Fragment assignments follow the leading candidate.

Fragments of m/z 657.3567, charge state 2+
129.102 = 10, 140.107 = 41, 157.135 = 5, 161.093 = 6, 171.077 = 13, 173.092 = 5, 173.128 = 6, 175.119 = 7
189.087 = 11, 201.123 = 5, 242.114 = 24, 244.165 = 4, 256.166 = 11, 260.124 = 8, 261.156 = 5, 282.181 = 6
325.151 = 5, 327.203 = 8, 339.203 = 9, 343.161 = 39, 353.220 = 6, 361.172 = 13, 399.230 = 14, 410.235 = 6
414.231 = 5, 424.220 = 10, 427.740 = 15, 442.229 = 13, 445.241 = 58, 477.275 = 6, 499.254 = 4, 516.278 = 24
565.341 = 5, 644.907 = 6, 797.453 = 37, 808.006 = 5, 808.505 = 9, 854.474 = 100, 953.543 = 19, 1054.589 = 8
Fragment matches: 261.16: y3+, 445.24: y5+, 516.28: y6+, 797.45: y8+, 399.23: y8++, 854.47: y9+, 427.74: y9++, 953.54: y10+, 477.28: y10++, 1054.59: y11+, 189.09: b2+, 260.12: b3+, 361.17: b4+, 129.10: y1-H2O+, 171.08: b2-H2O+, 242.11: b3-H2O+, 343.16: b4-H2O+, 442.23: b5-H2O+, 499.25: b6-H2O+, 161.09: a2+, 173.09: int AT, 173.13: int TV-CO, 201.12: int TV, 256.17: int K(prop)A, 282.18: int PK(prop), 339.20: int GPK(prop), 353.22: int PK(prop)A
Candidates, best first:
1. TSATVGPK(prop)APSGGK (probable, 90%)
Chemical formula: C56H96N16O20
Monoisotopic mass: 1312.6987 Da
Precursor error: +0.1 ppm
Intensity explained: 81%
Backbone bonds with an ion: 8 of 13
Source protein: Histone H2AX (H2AX, P16104)
Protein's organism: Homo sapiens
Observed mass: 1312.699 Da

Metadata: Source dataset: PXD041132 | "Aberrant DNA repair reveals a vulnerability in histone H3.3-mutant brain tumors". organism=Homo sapiens. Sample conditions: strain: U2OS; material: cells (histone gel bands from total extract). Protein digestion was performed with trypsin. Mass spectrometer: Q Exactive HF. Fragmentation method: HCD.